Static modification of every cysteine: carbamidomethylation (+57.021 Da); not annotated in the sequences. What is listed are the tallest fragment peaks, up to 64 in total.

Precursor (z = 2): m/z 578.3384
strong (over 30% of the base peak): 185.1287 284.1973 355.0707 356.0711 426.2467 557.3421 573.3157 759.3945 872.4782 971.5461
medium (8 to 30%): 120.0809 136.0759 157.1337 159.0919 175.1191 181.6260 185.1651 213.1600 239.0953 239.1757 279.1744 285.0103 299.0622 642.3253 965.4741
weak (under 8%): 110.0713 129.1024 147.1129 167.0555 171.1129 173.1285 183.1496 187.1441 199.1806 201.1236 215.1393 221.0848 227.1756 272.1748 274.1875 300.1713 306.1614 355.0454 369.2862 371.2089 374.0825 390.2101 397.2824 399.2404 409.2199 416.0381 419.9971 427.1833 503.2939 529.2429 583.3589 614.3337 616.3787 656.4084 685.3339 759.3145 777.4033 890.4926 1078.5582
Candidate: ALVLWFPGPR (confidence 99%)
PTMs: none | Elemental formula: C58H86N14O11 | Bonds covered: 7 of 9 | Order taken from the database: A1-L2, P7-G8
Peak annotations:
- immonium F, 120.0809
- a_2, 157.1337
- immonium W, 159.0919
- y_1, 175.1191
- b_2, 185.1287
- internal LV-CO, 185.1651
- internal LV, 213.1600
- y_2, 272.1748
- b_3, 284.1973
- internal LW, 300.1713
- a_4, 369.2862
- b_4, 397.2824
- internal VLW, 399.2404
- y_4-NH3, 409.2199
- y_4, 426.2467
- y_5, 573.3157
- b_5, 583.3589
- y_6, 759.3945
- y_7, 872.4782
- y_8, 971.5461

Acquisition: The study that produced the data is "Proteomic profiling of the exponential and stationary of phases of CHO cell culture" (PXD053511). The biological source of the sample is Cricetulus griseus. Recorded for this sample: strain: CHO-K1GS (non-antibody producing); material: cell pellet; medium: CD FortiCHO with 4 mM L-glutamine; treatment: cycloheximide before harvest; dose: 100 µg/ml for 5 min; time: 96 h (exponential phase). Digestion was done with trypsin. MS instrument: Orbitrap Eclipse | fragmentation: HCD.